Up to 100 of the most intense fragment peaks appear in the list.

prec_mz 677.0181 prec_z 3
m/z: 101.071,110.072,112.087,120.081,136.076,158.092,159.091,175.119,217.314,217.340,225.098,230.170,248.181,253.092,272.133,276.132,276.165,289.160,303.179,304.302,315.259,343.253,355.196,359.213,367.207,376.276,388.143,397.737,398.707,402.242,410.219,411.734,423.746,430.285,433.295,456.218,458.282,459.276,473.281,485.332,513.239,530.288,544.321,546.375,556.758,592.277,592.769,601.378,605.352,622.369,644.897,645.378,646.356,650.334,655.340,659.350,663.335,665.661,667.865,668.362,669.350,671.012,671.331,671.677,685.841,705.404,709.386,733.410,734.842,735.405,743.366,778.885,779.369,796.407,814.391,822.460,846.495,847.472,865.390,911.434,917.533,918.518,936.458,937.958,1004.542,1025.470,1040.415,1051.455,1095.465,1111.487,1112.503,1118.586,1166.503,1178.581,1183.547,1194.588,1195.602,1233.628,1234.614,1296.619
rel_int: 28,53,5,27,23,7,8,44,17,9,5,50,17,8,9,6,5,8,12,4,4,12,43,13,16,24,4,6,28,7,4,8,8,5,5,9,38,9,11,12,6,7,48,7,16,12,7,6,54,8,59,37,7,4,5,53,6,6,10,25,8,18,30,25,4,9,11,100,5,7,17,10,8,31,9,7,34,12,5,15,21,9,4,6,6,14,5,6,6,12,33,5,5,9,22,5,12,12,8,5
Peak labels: 101.07 (imm Q), 110.07 (imm H), 112.09 (imm R-NH3), 120.08 (imm F), 158.09 (y1-NH3), 175.12 (y1), 225.10 (DH-CO internal), 230.17 (whole tag), 253.09 (DH internal), 272.13 (y2-NH3), 276.13 (FQ internal), 289.16 (y2), 359.21 (b1), 398.71 (y7++), 402.24 (y3), 430.29 (a2), 456.22 (y8++), 458.28 (b2), 473.28 (y4), 513.24 (y9++), 544.32 (y5), 556.76 (y10++), 592.28 (y11++), 605.35 (b3), 659.35 (y6), 671.01 (prec-H2O+++), 671.33 (prec-NH3+++), 685.84 (b10++), 733.41 (b4), 734.84 (b11-NH3++), 743.37 (b11++), 778.89 (b12++), 779.37 (y7-NH3), 796.41 (y7), 814.39 (b13++), 846.50 (b5), 911.43 (y8), 917.53 (b6), 1004.54 (b7), 1025.47 (y9), 1095.47 (y10-NH3), 1112.50 (y10), 1118.59 (b8), 1166.50 (y11-NH3), 1183.55 (y11), 1233.63 (b9), 1296.62 (y12)
Assignment: [TMT6plex]-EVFQIASNDHDAAINR, 0.99
Chemical formula: C84[13C]4H138N25[15N]O29; Monoisotopic mass: 2028.0228 Da; Share of listed intensity explained: 61%; Backbone bonds with an ion: 15 of 15; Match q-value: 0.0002; Source protein: Adaptor protein, phosphotyrosine interacting with PH domain and leucine zipper 1 (Appl1, A0ABK0M7T7); Residues: 131-146; Residues whose order the peaks leave open: none

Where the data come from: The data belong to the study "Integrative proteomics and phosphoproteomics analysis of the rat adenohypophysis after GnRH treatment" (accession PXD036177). The sample analysed here came from Rattus norvegicus. The sample: material: adenohypophysis; multiplexed conditions: negative control and GnRH (gonadorelin) treated. Protease: trypsin. Acquisition details: instrument Q Exactive HF, fragmentation HCD.